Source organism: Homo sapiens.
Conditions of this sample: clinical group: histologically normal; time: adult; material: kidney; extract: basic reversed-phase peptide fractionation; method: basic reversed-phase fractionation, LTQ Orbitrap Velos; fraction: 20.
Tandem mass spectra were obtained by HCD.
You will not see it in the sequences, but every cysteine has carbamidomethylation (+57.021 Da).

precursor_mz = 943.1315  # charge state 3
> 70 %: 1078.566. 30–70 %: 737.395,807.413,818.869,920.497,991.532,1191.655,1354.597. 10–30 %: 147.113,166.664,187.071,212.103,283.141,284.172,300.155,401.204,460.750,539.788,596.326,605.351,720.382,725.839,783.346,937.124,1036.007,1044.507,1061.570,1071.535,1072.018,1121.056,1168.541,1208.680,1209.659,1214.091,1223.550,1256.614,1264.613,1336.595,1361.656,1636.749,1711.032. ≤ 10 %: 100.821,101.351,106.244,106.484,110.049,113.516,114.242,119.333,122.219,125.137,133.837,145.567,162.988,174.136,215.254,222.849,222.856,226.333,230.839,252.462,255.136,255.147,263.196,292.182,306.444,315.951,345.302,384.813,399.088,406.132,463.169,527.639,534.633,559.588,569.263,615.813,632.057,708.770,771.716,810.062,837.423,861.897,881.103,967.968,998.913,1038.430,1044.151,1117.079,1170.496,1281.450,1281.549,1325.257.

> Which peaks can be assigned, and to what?
* 147.113 = y1
* 284.172 = y2
* 605.351 = y5
* 720.382 = y6
* 807.413 = y7
* 920.497 = y8
* 460.750 = y8++
* 991.532 = y9
* 1078.566 = y10
* 539.788 = y10++
* 1191.655 = y11
* 596.326 = y11++
* 737.395 = y14++
* 1036.007 = y19++
* 1071.535 = y20++
* 1121.056 = y21++
* 1214.091 = y23++
* 1264.613 = y24++
* 881.103 = y25+++
* 187.071 = b2
* 300.155 = b3
* 401.204 = b4
* 1223.550 = b12
* 1354.597 = b13
* 783.346 = b15++
* 1636.749 = b16
* 818.869 = b16++
* 569.263 = b6-H2O
* 1336.595 = b13-H2O
* 937.124 = parent-H2O+++
* 212.103 = int. PN
* 283.141 = int. PNA

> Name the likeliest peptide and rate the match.
DALTN(+0.98)AVAHVDDMPNALSALSDLHAHK
Assignment confidence: 99%